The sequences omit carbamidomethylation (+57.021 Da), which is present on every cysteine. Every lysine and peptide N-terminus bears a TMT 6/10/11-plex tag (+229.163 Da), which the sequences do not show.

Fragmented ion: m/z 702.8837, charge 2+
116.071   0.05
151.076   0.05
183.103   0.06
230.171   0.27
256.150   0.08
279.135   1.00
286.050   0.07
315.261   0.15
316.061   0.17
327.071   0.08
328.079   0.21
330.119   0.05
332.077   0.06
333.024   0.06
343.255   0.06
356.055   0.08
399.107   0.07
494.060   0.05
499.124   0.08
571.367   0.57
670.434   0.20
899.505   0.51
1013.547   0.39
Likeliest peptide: ILDVNDNIPY
Confidence in the match: 99%
Elemental formula: C61[13C]4H102N13[15N]O20 | Monoisotopic mass: 1403.7499 Da | Precursor mass error: +2.1 ppm | Intensity explained: 72% | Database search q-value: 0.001 | Peptide ends: one end was not made by the enzyme
Fragment matches:
- whole tag, 230.171
- y2, 279.135
- a1, 315.261
- b1, 343.255
- b3, 571.367
- b4, 670.434
- b6, 899.505
- b7, 1013.547

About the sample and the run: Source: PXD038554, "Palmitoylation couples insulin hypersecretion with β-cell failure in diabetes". organism=Mus musculus. Islet lysates blocked with MMTS, palmitoylated proteins captured on thiopropyl-sepharose with hydroxylamine cleavage (acyl-RAC), trypsin digested, TMT10plex labelled, nano-LC-MS/MS on Q Exactive HF. The sample: material: pancreatic islets; extract: acyl-RAC palmitoylated protein enrichment. The protease used was trypsin. Acquisition was done on Q Exactive HF.